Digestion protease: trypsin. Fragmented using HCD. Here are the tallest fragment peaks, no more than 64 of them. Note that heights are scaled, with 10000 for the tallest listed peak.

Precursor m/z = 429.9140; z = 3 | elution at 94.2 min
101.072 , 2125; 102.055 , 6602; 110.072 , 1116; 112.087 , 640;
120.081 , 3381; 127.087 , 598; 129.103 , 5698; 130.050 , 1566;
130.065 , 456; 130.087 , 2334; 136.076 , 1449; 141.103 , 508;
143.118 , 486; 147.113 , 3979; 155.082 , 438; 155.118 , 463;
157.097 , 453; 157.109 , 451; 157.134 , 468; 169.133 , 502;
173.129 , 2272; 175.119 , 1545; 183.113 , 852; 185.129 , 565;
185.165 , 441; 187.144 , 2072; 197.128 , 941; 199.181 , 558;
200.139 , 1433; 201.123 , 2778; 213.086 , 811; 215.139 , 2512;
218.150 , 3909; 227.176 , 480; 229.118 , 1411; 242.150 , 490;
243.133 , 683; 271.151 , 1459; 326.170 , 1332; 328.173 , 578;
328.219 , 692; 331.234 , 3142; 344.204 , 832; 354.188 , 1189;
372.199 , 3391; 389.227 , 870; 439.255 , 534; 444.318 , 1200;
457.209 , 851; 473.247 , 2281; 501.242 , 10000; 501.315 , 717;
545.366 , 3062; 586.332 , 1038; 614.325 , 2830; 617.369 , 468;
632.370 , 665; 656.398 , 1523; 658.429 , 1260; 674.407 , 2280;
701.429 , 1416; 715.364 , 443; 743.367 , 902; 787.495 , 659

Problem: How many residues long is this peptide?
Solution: It contains 11 residues.

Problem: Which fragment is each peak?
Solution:
mz,ion
147.113,y1
218.150,y2
331.234,y3
444.318,y4
545.366,y5
674.407,y6
787.495,y7
271.151,b2
372.199,b3
501.242,b4
614.325,b5
743.367,b6
129.103,y1-H2O
130.087,y1-NH3
200.139,y2-H2O
201.123,y2-NH3
656.398,y6-H2O
354.188,b3-H2O
344.204,a3
473.247,a4
586.332,a5
157.134,internal-LA-CO
185.129,internal-LA
187.144,internal-TL-CO
197.128,internal-TL-H2O
199.181,internal-LL-CO
215.139,internal-TL
227.176,internal-LL
243.133,internal-EL
102.055,immonium E
112.087,immonium R-NH3

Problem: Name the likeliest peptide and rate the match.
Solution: RNTELETLLAK
Assignment confidence: firm
Runners-up: none

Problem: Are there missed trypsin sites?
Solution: 1 (after R1).